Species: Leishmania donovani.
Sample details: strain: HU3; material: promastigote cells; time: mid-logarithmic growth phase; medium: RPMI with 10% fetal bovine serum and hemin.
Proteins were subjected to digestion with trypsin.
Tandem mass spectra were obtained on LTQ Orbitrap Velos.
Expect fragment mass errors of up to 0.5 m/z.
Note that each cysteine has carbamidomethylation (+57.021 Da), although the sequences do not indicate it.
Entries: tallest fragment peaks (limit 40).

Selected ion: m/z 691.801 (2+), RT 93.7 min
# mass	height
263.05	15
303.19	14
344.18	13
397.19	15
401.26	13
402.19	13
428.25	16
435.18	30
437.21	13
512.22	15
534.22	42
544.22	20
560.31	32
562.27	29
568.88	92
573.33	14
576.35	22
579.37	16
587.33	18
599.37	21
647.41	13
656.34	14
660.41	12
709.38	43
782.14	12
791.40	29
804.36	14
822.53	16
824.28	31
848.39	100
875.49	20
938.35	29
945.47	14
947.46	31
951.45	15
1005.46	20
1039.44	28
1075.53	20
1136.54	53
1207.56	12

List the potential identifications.
DMPTNDFCVQR
Probability: 0.99

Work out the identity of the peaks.
y2 +QR = 303.19, y3 +V = 402.19, y4 +C = 562.27, y5 +F = 709.38, y6 +D = 824.28, y7 +N = 938.35, y8 +T = 1039.44, y9 +P = 1136.54, y9^2 = 568.88, b3 +DMP = 344.18, y4-H2O = 544.22, b7-NH3 = 804.36

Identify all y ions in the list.
y2, y3, y4, y5, y6, y7, y8 and y9.

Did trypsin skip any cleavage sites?
Missed sites: 0.

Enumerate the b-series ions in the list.
b3.

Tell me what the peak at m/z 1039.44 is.
The annotation at m/z 1039.44 is y8, which stands for the last 8 residues (TNDFCVQR), charge 1+.